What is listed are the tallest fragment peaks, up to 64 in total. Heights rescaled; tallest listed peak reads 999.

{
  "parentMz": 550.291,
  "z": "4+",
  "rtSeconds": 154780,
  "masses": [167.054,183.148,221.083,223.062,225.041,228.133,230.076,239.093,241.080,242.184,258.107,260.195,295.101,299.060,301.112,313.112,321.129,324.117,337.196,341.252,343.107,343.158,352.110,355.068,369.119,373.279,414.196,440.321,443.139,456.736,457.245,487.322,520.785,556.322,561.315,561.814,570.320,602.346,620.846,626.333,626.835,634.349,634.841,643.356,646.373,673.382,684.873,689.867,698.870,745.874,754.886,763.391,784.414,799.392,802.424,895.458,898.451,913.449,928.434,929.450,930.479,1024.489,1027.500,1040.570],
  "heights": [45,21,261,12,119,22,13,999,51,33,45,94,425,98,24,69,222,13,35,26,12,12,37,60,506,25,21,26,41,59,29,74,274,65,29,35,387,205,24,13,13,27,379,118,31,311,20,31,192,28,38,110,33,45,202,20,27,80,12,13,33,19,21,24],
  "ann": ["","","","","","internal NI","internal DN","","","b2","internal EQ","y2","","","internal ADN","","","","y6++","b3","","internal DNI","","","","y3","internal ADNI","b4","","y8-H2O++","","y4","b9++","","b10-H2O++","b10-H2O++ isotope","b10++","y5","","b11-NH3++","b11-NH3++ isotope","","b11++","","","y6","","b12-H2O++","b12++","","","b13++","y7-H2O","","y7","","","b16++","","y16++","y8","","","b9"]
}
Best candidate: KLVVADREEVEQEADNILK (high)
Modifications: none | Elemental formula: C94H160N26O34 | Theoretical neutral mass: 2197.1590 Da | Backbone bonds with an ion: 12 of 18 | Organism: Homo sapiens | Precursor neutral mass: 2197.135 Da | Residues the ladder does not order: K1-L2, A5-E9, L18-K19

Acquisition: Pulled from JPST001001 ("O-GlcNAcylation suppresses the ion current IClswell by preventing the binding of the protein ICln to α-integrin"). Species of origin: Homo sapiens. The study asks how O-GlcNAcylation of the protein ICln controls the swelling-activated chloride current IClswell and regulatory volume decrease in a human renal cell line. ICln was immunoprecipitated and the gel band analysed by mass spectrometry to find O-GlcNAcylated residues. The deposit holds a single immunoprecipitate band and its identification result. Digestion enzyme: trypsin. Instrument of acquisition: Q Exactive.